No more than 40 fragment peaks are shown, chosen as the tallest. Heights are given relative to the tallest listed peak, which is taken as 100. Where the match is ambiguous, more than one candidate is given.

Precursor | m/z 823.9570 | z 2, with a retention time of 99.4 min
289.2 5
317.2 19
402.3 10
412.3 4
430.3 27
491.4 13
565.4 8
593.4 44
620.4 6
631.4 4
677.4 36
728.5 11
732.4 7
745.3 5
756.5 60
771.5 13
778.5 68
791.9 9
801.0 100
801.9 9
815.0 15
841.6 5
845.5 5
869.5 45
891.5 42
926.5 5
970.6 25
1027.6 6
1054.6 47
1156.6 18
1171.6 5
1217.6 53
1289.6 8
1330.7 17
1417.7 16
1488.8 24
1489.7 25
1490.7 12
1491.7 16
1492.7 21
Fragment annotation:
* 491.4 = y2 +S(+27.99)K(+229.16)
* 620.4 = y3 +E
* 677.4 = y4 +G
* 778.5 = y5 +T
* 891.5 = y6 +I
* 1054.6 = y7 +Y
* 1217.6 = y8 +Y
* 1330.7 = y9 +I
* 317.2 = b1 +(+229.16)-S
* 430.3 = b2 +I
* 593.4 = b3 +Y
* 756.5 = b4 +Y
* 869.5 = b5 +I
* 970.6 = b6 +T
* 1027.6 = b7 +G
* 1156.6 = b8 +E
* 412.3 = b2-H2O
* 289.2 = a1
* 402.3 = a2
* 565.4 = a3
* 728.5 = a4
* 841.6 = a5
* 815.0 = precursor-H2O²⁺
Suggested sequence: (+229.16)-SIYYITGES(+27.99)K(+229.16) (confidence 90%)
Monoisotopic mass: 1645.8969 Da; Mass error: +1.6 ppm; Intensity explained: 67%; Cleavages seen: 8 of 9; Neutral mass: 1645.899 Da; Stretches of unproven order: S9-K10

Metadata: Material from Homo sapiens was analysed. Proteins were subjected to digestion with trypsin. Which instrument and fragmentation? Orbitrap Fusion Lumos and CID. The fragment scans are low resolution (about ±0.5 m/z).